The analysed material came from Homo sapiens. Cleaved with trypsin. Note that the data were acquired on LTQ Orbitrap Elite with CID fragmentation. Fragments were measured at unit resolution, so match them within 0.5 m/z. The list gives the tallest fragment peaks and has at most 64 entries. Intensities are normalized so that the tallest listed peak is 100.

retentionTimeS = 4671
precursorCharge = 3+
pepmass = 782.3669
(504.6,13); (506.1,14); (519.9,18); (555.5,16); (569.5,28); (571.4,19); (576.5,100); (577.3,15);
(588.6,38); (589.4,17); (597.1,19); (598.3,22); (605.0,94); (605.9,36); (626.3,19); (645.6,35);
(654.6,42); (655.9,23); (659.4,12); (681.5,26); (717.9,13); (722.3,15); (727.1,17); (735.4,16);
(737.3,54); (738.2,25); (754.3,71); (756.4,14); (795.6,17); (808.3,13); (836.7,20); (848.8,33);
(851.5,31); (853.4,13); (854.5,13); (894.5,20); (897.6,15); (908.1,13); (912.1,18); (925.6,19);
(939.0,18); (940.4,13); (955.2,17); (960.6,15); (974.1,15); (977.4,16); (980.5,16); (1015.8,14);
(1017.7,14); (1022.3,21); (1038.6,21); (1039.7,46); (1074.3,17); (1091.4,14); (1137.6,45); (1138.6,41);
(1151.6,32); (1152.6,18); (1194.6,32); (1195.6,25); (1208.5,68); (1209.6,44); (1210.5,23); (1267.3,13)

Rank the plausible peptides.
- FSC(cam)KPGFTIVGPNSVQC(cam)YHF 99%

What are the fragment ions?
  519.9 b9^2
  569.5 b10^2
  576.5 y9^2
  598.3 b11^2
  605.0 y10^2
  626.3 y4
  654.6 y11^2
  754.3 y5
  851.5 b16-H2O^2
  853.4 y6
  912.1 y16^2
  940.4 y7
  1022.3 b18^2
  1038.6 b9
  1137.6 b10
  1138.6 b10+i
  1151.6 y9
  1152.6 y9+i
  1194.6 b11
  1195.6 b11+i
  1208.5 y10
  1209.6 y10+i

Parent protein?
Complement factor H (CFH, P08603), residues 595 to 614.

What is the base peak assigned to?
The m/z 576.5 peak is y9^2, meaning the last 9 residues (PNSVQCYHF), charge 2+.